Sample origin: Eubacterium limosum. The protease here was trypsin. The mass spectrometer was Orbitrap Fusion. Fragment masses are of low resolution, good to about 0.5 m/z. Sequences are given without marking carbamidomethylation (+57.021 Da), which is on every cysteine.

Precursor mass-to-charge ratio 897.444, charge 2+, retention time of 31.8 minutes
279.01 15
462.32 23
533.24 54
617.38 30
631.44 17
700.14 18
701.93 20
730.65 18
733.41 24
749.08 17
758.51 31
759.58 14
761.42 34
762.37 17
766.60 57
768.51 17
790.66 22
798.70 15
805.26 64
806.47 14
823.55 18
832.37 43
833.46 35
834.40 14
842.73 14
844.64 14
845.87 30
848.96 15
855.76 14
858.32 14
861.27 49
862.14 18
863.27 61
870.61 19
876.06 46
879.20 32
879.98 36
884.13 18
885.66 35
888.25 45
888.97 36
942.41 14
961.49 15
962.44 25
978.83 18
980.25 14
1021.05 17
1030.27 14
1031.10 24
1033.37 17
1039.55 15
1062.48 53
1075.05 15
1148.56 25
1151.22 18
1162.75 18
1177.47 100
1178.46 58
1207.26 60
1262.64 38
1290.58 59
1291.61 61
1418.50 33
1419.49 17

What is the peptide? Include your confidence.
  VYLQLDTEADLAEDAK: 99%

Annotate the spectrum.
mz,ion
462.32,y4
533.24,y5
617.38,b5
761.42,y7
762.37,y7 iso1
766.60,y14²⁺
832.37,y8
888.25,prec-H2O²⁺
961.49,y9
962.44,b8
1033.37,b9
1062.48,y10
1148.56,b10
1177.47,y11
1178.46,y11 iso1
1290.58,y12
1418.50,y13
1419.49,y13 iso1

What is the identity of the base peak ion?
mz=1177.47; ion=y11; description=the last 11 residues (DTEADLAEDAK), charge 1+

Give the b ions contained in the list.
b5, b8, b9 and b10.

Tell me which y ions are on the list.
y4, y5, y7, y8, y9, y10, y11, y12, y13 and y14.